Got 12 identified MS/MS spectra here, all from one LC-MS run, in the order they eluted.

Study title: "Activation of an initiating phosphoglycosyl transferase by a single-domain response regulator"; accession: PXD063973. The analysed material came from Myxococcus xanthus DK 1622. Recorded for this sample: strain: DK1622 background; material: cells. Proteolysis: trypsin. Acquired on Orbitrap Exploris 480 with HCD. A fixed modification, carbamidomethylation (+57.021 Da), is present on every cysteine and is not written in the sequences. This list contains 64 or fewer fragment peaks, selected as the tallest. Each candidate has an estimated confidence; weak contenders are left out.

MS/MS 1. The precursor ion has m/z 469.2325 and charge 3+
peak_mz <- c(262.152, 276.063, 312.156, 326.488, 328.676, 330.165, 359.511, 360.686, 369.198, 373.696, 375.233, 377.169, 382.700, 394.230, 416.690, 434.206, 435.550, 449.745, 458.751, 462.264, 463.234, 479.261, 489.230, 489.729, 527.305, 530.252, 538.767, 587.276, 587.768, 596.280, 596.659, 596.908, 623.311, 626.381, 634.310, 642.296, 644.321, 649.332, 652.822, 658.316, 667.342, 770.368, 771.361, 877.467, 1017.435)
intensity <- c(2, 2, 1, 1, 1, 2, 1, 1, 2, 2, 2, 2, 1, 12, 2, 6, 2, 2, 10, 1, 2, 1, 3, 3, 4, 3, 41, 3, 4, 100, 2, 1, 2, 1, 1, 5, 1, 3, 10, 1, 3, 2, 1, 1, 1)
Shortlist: {"TLDCEGSVGGVRR": "90%"}
Formula: C55H96N20O21S
Theoretical neutral mass: 1404.6780 Da
Matched intensity: 78%
Identified fragments: [(276.063, "DC internal"), (312.156, "b3-H2O"), (330.165, "b3"), (359.511, "y10+++"), (394.230, "y8++"), (435.550, "y12+++"), (449.745, "y9-H2O++"), (458.751, "y9++"), (463.234, "precursor-H2O+++"), (527.305, "y5-NH3"), (530.252, "y10-NH3++"), (538.767, "y10++"), (587.276, "y11-H2O++"), (587.768, "y11-NH3++"), (596.280, "y11++"), (652.822, "y12++")]

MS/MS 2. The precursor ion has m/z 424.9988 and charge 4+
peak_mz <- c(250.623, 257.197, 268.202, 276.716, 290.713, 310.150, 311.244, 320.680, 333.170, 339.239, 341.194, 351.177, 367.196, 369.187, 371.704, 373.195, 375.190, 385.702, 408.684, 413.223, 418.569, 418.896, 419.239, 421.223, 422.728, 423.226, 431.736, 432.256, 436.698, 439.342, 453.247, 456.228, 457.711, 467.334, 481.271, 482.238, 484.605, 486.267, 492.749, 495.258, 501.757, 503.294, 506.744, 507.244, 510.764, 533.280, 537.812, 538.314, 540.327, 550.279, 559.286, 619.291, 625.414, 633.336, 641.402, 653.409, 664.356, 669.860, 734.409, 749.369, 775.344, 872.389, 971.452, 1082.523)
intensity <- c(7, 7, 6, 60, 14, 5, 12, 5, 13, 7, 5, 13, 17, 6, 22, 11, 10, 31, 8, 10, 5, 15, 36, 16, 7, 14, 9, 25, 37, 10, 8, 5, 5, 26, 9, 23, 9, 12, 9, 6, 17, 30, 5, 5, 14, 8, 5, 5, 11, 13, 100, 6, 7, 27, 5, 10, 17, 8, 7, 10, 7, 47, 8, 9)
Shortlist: {"LKKPIPDRYPQDVK": "99%"}
Formula: C78H129N21O21
Theoretical neutral mass: 1695.9672 Da
Matched intensity: 29%
Identified fragments: [(290.713, "b5++"), (339.239, "b6++"), (369.187, "PDR internal"), (373.195, "y9+++"), (375.190, "y6++"), (423.226, "PIPD internal"), (439.342, "a4"), (453.247, "y7++"), (467.334, "b4"), (484.605, "b12+++"), (501.757, "y8-H2O++"), (510.764, "y8++"), (550.279, "y9-H2O++"), (559.286, "y9++"), (664.356, "y11++")]
Likely also present: RLVGNLHSGYR, charge 3, m/z 424.57; its peaks: y4 482.238, b5 540.327, y5 619.291, b6 653.409

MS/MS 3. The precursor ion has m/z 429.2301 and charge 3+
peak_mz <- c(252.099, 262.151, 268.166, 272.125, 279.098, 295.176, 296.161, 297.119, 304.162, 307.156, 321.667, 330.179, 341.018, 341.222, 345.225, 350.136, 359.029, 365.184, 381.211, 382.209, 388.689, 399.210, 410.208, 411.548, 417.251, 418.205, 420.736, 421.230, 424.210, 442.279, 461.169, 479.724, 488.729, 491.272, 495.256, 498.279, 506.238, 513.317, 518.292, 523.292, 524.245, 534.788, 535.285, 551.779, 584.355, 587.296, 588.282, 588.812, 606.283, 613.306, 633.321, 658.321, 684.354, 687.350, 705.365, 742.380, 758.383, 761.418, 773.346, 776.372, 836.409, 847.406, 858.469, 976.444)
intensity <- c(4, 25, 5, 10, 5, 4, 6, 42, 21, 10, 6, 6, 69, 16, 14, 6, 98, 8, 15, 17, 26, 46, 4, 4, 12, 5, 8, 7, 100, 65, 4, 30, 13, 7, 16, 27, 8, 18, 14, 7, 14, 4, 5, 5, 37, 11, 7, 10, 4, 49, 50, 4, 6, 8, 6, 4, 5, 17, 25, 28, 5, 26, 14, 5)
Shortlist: {"EANIPKDTIER": "99%"}
Formula: C54H92N16O20
Theoretical neutral mass: 1284.6674 Da
Matched intensity: 18%
Identified fragments: [(297.119, "b3-H2O"), (304.162, "y2"), (381.211, "y6++"), (410.208, "b4-H2O"), (417.251, "y3"), (420.736, "y7-H2O++"), (421.230, "y7-NH3++"), (518.292, "y4"), (534.788, "y9-NH3++"), (535.285, "y9-NH3++ M+1"), (633.321, "y5"), (761.418, "y6"), (858.469, "y7")]
Likely also present: QLAEAYDVHSR, charge 3, m/z 430.21; its peaks: y2 262.151, y3 399.210, y4 498.279, y5 613.306, y6 776.372, y7 847.406, y8 976.444

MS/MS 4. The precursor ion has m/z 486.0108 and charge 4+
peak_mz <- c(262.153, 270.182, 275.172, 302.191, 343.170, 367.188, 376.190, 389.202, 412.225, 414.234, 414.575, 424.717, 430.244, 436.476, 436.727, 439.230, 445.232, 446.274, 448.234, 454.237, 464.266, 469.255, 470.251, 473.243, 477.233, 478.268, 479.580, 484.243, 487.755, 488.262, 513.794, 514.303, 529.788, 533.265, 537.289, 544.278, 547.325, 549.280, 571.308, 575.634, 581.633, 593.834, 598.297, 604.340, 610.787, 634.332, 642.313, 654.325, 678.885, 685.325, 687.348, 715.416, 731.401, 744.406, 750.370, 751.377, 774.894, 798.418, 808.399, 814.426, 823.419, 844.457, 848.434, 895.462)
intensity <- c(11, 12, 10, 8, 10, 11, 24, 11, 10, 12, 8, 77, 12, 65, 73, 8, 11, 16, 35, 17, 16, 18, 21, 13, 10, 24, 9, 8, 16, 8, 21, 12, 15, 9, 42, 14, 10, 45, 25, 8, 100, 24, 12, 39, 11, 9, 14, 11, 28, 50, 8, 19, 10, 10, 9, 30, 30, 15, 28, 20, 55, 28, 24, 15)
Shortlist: {"VVPPPREAEAPLSEGHGAK": "99%"}
Formula: C85H137N25O27
Theoretical neutral mass: 1940.0116 Da
Matched intensity: 43%
Identified fragments: [(275.172, "y3"), (343.170, "y7++"), (412.225, "y4"), (436.476, "y17++++"), (436.727, "y17++++ M+1"), (439.230, "y9-H2O++"), (448.234, "y9++"), (469.255, "y5"), (484.243, "PLSEG internal"), (488.262, "b9++"), (549.280, "y16+++"), (581.633, "y17+++"), (598.297, "y6"), (654.325, "PREAEA internal"), (685.325, "y7"), (774.894, "y15++"), (798.418, "y8"), (814.426, "y16-H2O++"), (823.419, "y16++"), (895.462, "y9")]
Likely also present: YGM[+15.9949]GTAISR, charge 2, m/z 486.23; its peaks: y2 262.153, y4 446.274, y5 547.325, y6 604.340, y7 751.377, y8 808.399

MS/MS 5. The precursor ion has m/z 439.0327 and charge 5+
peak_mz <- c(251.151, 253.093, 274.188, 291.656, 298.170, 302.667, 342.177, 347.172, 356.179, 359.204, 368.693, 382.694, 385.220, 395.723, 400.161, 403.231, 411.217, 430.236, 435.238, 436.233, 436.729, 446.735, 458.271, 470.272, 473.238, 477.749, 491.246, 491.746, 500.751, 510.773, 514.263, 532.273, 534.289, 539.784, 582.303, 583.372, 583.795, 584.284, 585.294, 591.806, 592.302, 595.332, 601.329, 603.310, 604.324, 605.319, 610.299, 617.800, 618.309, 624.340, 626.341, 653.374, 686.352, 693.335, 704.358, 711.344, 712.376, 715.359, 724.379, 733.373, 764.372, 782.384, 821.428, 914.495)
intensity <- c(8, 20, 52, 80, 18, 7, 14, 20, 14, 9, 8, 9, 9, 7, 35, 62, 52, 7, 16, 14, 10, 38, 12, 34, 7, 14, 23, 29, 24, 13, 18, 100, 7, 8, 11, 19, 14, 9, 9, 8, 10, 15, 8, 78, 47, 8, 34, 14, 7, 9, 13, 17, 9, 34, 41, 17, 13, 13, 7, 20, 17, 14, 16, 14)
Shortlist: {"ELAAHHVGGQLSVAPEHVSPR": "90%"}
Formula: C95H151N31O29
Theoretical neutral mass: 2190.1294 Da
Matched intensity: 19%
Identified fragments: [(298.170, "y5++"), (342.177, "y3-NH3"), (359.204, "y3"), (411.217, "y7++"), (446.735, "y8++"), (458.271, "y4"), (491.746, "b10-H2O++"), (500.751, "b10++"), (539.784, "y10++"), (591.806, "b12-H2O++"), (592.302, "b12-NH3++"), (595.332, "y5"), (724.379, "y6"), (821.428, "y7")]
Likely also present: FDHPITAEEVR, charge 3, m/z 438.55; its peaks: y2 274.188, b3 400.161, y3 403.231, y4 532.273, y5 603.310, b5 610.299, y6 704.358, b6 711.344, b7 782.384, y8 914.495

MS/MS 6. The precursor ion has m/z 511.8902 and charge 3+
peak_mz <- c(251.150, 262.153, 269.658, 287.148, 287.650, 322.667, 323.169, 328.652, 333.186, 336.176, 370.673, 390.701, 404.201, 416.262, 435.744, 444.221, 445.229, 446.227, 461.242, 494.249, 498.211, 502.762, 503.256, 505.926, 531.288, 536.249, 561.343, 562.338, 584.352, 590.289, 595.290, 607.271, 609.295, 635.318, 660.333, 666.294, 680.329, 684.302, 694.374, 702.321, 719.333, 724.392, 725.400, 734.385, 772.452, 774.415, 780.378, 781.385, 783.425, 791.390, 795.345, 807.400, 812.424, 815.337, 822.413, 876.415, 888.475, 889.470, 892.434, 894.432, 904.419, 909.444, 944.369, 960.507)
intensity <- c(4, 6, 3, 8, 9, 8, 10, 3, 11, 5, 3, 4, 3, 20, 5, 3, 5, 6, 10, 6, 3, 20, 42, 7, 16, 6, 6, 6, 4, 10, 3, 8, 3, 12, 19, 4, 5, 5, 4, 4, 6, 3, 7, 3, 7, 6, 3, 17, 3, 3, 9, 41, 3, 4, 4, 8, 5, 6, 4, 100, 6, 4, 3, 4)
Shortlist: {"CVHTWMEEQASR": "90%"}
Formula: C63H96N20O21S2
Theoretical neutral mass: 1532.6500 Da
Matched intensity: 11%
Identified fragments: [(262.153, "y2"), (333.186, "y3"), (444.221, "y4-NH3"), (461.242, "y4"), (498.211, "b4"), (590.289, "y5"), (666.294, "b5-H2O"), (684.302, "b5"), (719.333, "y6"), (815.337, "b6"), (944.369, "b7")]

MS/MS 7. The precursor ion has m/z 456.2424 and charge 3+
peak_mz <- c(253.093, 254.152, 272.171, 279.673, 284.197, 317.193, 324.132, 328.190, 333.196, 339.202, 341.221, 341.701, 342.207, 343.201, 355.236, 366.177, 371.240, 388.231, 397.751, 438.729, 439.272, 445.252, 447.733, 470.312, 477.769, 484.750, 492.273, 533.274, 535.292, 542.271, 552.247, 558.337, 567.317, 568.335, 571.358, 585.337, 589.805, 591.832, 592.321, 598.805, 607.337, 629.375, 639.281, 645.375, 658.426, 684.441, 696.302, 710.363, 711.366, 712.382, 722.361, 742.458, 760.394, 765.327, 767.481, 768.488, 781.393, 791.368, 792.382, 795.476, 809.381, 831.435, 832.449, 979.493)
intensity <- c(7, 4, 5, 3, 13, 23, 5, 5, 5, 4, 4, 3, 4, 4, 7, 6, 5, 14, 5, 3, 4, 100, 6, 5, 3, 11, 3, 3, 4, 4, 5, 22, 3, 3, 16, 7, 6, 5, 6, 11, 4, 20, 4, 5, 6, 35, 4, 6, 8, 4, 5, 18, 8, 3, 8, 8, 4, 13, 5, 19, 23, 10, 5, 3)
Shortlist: {"GLLDHADSLGAAAR": "99%"}
Formula: C57H95N19O20
Theoretical neutral mass: 1365.7001 Da
Matched intensity: 48%
Identified fragments: [(253.093, "DH internal"), (279.673, "y6++"), (284.197, "b3"), (317.193, "y3"), (324.132, "DHA internal"), (366.177, "LDH internal"), (388.231, "y4"), (445.252, "y5"), (484.750, "y10++"), (558.337, "y6"), (589.805, "y12-H2O++"), (598.805, "y12++"), (645.375, "y7"), (760.394, "y8"), (791.368, "b8-H2O"), (809.381, "b8"), (831.435, "y9"), (979.493, "b10")]

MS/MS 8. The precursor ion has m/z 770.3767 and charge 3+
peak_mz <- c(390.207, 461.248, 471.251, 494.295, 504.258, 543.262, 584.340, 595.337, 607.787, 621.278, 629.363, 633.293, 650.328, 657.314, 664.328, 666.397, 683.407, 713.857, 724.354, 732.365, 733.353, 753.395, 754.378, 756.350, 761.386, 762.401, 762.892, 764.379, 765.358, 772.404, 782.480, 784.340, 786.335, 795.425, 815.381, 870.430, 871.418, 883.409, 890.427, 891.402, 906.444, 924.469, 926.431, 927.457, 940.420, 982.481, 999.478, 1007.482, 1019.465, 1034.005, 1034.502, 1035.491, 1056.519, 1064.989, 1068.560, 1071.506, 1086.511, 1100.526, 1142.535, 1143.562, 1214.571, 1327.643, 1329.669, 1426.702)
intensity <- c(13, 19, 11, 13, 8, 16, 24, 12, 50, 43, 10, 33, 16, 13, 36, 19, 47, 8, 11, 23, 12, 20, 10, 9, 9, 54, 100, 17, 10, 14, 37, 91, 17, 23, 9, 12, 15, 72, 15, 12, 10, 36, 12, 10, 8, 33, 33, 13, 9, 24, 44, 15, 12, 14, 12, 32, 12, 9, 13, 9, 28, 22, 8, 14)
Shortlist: {"IESQVQRDEELVVYCAGGTR": "90%"}
Formula: C96H157N29O35S
Theoretical neutral mass: 2308.1118 Da
Matched intensity: 38%
Identified fragments: [(390.207, "y4"), (461.248, "y5"), (543.262, "b9++"), (607.787, "b10++"), (621.278, "y6"), (664.328, "b11++"), (713.857, "b12++"), (754.378, "b13-H2O++"), (764.379, "precursor-H2O+++"), (784.340, "y7"), (883.409, "y8"), (982.481, "y9"), (1034.005, "y18++"), (1034.502, "y18++ M+1"), (1214.571, "b10"), (1327.643, "b11"), (1426.702, "b12")]

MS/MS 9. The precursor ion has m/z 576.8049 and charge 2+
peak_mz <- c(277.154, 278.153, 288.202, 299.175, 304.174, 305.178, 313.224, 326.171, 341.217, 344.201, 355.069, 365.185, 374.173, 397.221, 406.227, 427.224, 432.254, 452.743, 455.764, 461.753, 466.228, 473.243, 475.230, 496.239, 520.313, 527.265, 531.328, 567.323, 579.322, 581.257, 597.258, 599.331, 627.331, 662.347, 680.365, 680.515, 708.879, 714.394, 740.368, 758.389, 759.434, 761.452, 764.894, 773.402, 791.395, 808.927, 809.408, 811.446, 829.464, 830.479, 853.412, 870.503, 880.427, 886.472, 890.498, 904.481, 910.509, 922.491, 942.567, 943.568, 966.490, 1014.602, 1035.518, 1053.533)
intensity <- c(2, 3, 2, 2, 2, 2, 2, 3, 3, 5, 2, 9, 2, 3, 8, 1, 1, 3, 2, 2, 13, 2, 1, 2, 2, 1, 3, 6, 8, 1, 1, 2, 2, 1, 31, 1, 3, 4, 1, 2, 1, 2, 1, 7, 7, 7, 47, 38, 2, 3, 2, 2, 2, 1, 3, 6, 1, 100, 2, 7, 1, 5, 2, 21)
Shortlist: {"VMLETLTSMK": "99%"}
Formula: C49H89N11O16S2
Theoretical neutral mass: 1151.5930 Da
Matched intensity: 63%
Identified fragments: [(278.153, "y2"), (344.201, "b3"), (365.185, "y3"), (374.173, "MLE internal"), (452.743, "y8-H2O++"), (461.753, "y8++"), (466.228, "y4"), (473.243, "b4"), (527.265, "y9++"), (579.322, "y5"), (662.347, "y6-H2O"), (680.365, "y6"), (791.395, "y7-H2O"), (809.408, "y7"), (904.481, "y8-H2O"), (922.491, "y8"), (1035.518, "y9-H2O"), (1053.533, "y9")]

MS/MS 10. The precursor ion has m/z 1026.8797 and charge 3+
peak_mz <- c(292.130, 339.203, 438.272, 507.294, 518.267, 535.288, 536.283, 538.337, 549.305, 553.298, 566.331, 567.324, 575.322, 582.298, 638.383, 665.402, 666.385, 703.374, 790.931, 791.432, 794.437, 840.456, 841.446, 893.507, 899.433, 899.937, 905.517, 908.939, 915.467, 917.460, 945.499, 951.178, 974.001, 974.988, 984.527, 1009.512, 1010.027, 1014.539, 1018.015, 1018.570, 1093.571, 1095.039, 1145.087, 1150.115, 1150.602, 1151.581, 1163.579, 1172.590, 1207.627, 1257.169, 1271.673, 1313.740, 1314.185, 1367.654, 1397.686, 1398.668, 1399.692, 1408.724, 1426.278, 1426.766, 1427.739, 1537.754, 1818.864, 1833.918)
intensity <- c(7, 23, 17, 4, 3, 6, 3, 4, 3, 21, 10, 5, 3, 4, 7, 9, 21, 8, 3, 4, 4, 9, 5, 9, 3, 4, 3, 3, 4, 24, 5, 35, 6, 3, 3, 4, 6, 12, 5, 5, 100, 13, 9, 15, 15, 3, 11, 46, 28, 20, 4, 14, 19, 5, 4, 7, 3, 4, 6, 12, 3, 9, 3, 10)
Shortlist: {"GAVPQLVDIPAALPAQEHVPSAVDASGALER": "90%"}
Formula: C135H220N38O44
Theoretical neutral mass: 3077.6146 Da
Matched intensity: 65%
Identified fragments: [(339.203, "PQL internal"), (438.272, "VPQL internal"), (538.337, "a6"), (549.305, "b6-NH3"), (553.298, "PQLVD internal"), (566.331, "b6"), (665.402, "b7"), (666.385, "PQLVDI internal"), (703.374, "y7"), (893.507, "b9"), (908.939, "y18-NH3++"), (917.460, "y9"), (945.499, "b19-NH3++"), (951.178, "y28+++"), (974.001, "y19++"), (1009.512, "y20++"), (1093.571, "y22++"), (1150.115, "y23++"), (1172.590, "y12"), (1207.627, "y24++"), (1257.169, "y25++"), (1271.673, "y13"), (1408.724, "y14"), (1426.278, "y28++"), (1537.754, "y15"), (1833.918, "y18")]

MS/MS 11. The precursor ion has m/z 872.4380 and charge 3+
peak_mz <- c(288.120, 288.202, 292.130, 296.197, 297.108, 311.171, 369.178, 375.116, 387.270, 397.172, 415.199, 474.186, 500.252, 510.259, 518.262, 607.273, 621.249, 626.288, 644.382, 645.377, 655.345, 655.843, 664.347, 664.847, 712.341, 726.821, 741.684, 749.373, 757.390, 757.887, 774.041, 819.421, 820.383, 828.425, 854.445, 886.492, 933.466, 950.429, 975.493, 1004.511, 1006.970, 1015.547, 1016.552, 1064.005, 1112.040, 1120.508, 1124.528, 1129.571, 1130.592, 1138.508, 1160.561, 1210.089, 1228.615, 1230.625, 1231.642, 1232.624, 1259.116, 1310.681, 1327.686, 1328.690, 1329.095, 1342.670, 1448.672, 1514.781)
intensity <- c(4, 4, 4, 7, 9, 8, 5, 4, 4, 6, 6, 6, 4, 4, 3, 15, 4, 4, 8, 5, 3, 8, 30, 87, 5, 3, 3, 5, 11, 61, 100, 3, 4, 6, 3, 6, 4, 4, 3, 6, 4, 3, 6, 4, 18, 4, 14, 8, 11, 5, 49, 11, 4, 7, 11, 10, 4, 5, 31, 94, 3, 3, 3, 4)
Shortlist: {"VPVPPLLMETDADRMAFQEAQTR": "90%"}
Formula: C113H183N31O36S2
Theoretical neutral mass: 2614.2883 Da
Matched intensity: 26%
Identified fragments: [(296.197, "b3"), (712.341, "y12++"), (774.041, "y20+++"), (820.383, "y14++"), (933.466, "b17-H2O++"), (950.429, "y16++"), (1006.970, "y17++"), (1112.040, "y19++"), (1160.561, "y20++"), (1210.089, "y21++")]
Likely also present: DIWPTNEEIQEVIR, charge 2, m/z 871.44; its peaks: y2 288.202, y3 387.270, b3 415.199, y8 1015.547, y11 1327.686

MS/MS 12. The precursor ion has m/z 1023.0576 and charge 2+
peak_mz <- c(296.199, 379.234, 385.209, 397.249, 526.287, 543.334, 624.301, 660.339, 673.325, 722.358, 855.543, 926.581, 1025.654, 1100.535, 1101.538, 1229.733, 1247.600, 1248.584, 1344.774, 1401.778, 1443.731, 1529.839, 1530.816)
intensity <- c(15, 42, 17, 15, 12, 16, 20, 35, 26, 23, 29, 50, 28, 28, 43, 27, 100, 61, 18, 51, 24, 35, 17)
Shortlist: {"VVDTTGAGDGFVAGLLQGLVR": "90%"}
Formula: C90H149N25O29
Theoretical neutral mass: 2044.0953 Da
Matched intensity: 52%
Identified fragments: [(855.543, "y8"), (926.581, "y9"), (1025.654, "y10"), (1101.538, "b12-H2O"), (1229.733, "y12"), (1247.600, "b14"), (1344.774, "y13"), (1401.778, "y14"), (1529.839, "y16")]